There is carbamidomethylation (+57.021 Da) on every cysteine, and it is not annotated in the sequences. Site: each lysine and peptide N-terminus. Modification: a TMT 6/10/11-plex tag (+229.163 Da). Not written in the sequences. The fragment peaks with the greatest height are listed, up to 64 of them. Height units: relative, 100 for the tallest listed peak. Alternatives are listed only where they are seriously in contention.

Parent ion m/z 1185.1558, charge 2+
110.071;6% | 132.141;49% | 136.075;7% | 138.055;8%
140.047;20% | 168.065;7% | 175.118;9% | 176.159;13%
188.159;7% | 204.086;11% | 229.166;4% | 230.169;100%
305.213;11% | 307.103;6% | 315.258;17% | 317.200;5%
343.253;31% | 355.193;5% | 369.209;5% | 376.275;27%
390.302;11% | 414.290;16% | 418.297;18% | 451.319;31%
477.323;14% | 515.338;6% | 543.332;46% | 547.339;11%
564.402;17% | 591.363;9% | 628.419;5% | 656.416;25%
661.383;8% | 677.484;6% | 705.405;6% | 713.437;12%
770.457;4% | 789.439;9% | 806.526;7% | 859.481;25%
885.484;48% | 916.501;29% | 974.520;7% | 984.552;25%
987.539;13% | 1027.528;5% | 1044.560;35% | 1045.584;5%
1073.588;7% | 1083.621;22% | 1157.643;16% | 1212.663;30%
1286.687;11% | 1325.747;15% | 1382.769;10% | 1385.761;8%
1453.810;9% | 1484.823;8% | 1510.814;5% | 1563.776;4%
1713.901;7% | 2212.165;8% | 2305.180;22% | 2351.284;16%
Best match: IAELGGDVVEIGAGPGNNTK [very high, 99%]
Mods: only the fixed ones
Formula: C97[13C]8H175N25[15N]2O34
Calculated mass: 2368.3004 Da
Precursor error: -1.4 ppm
Bond coverage: 18 of 19
Source protein: Methyltransferase type 11 domain-containing protein (NEMVEDRAFT_v1g242449, A7S2R1)
Residues: 74-93
Measured neutral mass: 2368.297 Da
Assignments: 230.17 is intact tag, 315.26 is a1, 343.25 is b1, 376.28 is y1, 414.29 is b2, 477.32 is y2, 515.34 is a3, 543.33 is b3, 591.36 is y3, 628.42 is a4, 656.42 is b4, 705.41 is y4, 713.44 is b5, 770.46 is b6, 859.48 is y6, 885.48 is b7, 916.50 is y7, 984.55 is b8, 987.54 is y8, 1027.53 is y9-NH3, 1044.56 is y9, 1083.62 is b9, 1157.64 is y10, 1212.66 is b10, 1286.69 is y11, 1325.75 is b11, 1382.77 is b12, 1385.76 is y12, 1453.81 is b13, 1484.82 is y13, 1510.81 is b14, 1713.90 is y16

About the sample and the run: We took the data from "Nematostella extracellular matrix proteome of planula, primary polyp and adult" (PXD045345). Taxon: Nematostella vectensis. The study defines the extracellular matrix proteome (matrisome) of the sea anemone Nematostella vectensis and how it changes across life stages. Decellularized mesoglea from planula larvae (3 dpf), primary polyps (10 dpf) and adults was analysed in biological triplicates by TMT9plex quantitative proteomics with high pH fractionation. Sample details: material: decellularized mesoglea (extracellular matrix). For digestion, trypsin was used. Instrument = Q Exactive.